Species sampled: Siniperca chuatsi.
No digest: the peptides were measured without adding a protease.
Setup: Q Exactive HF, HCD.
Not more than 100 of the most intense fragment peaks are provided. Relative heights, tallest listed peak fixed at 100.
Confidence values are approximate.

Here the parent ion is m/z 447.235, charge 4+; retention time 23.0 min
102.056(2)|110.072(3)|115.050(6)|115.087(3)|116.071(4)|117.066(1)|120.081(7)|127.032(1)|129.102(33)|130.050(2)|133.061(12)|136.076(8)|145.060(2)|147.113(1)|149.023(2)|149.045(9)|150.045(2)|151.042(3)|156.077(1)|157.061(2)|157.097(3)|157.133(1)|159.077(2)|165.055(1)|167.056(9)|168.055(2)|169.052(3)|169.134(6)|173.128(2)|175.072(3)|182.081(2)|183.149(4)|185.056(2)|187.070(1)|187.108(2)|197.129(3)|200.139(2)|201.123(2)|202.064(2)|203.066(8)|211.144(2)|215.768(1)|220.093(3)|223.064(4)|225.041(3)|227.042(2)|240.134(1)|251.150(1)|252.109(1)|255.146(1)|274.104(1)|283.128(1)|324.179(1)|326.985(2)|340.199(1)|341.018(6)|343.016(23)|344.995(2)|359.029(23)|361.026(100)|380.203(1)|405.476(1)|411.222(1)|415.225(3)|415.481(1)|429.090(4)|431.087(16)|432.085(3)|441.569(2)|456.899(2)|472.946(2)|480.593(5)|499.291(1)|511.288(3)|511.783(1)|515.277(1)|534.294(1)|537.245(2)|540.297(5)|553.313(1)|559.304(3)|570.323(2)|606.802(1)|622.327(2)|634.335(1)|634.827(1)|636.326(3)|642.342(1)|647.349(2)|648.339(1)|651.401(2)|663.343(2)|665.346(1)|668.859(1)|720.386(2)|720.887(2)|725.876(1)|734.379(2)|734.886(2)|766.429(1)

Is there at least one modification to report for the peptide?
None to report.

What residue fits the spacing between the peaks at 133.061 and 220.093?
The gap comes to 87.032. The residue that fits is serine (S), residue mass 87.032.

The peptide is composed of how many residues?
Number of residues: 16.

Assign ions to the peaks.
y1 = 133.061, y2 = 220.093, y5 = 515.277, b2 = 157.097, b5 = 537.245, b6 = 665.346, b11^2 = 636.326, b12^3 = 456.899, b13^2 = 734.379, y1-H2O = 115.050, y2-NH3 = 203.066, b13-NH3^2 = 725.876, a2 = 129.102, E immonium = 102.056, H immonium = 110.072, Y immonium = 136.076, b13^2 iso1 = 734.886

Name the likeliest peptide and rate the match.
GVNHEKYDKSLPVVSN
Confidence: confident
Next best: none found

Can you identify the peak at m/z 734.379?
The m/z 734.379 peak is b13^2, meaning the first 13 residues (GVNHEKYDKSLPV), charge 2+.

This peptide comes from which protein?
Glyceraldehyde-3-phosphate dehydrogenase (D7RF66), residues 132 to 147.

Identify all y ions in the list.
y1, y2 and y5.

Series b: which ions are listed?
b2, b5, b6, b11, b12 and b13.